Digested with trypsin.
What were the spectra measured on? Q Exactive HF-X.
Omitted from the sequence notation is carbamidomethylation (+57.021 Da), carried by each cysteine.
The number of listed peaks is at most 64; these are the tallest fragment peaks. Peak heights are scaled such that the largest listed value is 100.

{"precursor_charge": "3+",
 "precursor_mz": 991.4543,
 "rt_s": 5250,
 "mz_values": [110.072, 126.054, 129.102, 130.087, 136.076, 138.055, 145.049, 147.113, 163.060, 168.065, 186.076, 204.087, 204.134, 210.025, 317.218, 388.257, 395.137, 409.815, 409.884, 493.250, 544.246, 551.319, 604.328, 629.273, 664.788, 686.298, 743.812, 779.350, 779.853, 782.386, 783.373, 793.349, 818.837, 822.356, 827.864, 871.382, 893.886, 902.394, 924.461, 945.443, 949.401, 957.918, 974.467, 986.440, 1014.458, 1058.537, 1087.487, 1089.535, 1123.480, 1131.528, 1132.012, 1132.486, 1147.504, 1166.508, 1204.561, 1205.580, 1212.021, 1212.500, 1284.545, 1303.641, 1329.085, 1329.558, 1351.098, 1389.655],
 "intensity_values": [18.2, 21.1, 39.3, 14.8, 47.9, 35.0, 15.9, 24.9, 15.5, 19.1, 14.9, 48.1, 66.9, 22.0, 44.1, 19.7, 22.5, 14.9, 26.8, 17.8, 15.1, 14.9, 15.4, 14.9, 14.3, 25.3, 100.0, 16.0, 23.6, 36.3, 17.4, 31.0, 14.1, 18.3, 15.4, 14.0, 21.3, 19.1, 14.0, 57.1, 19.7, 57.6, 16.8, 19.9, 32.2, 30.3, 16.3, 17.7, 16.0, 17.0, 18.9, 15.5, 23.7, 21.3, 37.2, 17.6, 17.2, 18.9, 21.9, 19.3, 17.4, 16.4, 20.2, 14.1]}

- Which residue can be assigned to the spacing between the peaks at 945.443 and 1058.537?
  The gap comes to 113.094. The residue that fits is leucine or isoleucine (L/I), residue mass 113.084.

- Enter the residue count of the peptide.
  Number of residues: 27.

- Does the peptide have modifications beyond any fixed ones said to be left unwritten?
  Negative.

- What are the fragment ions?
  y1 +K: 147.113
y2 +G: 204.134
y3 +I: 317.218
y4 +A: 388.257
y5 +Y: 551.319
y7 +AC: 782.386
y8 +Y: 945.443
y9 +L: 1058.537
y24^2+: 1351.098
b11: 1147.504
b12 +H: 1284.545
b13^2+ +S: 686.298
b14^2+ +D: 743.812
b15^2+ +V: 793.349
b17^2+ +SN: 893.886
b18^2+ +Q: 957.918
b19^2+ +L: 1014.458
b21^2+ +YA: 1131.528
y1-18: 129.102
y1-17: 130.087
b16-18^2+: 827.864
b18-17^2+: 949.401
b20-17^2+: 1087.487
YAC internal: 395.137
immonium H: 110.072
immonium Y: 136.076

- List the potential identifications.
  SAIGEGMTREDHSDVSNQLYACYAIGK
Estimated confidence: 0.99

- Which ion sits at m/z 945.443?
  The ion at m/z 945.443 is y8, corresponding to the last 8 residues (YACYAIGK), charge 1+.

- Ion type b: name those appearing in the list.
  b11, b12, b13, b14, b15, b17, b18, b19 and b21.

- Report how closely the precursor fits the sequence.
  Against the calculated m/z of 991.4553, the error is -1.0 ppm.

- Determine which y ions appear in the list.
  y1, y2, y3, y4, y5, y7, y8, y9 and y24.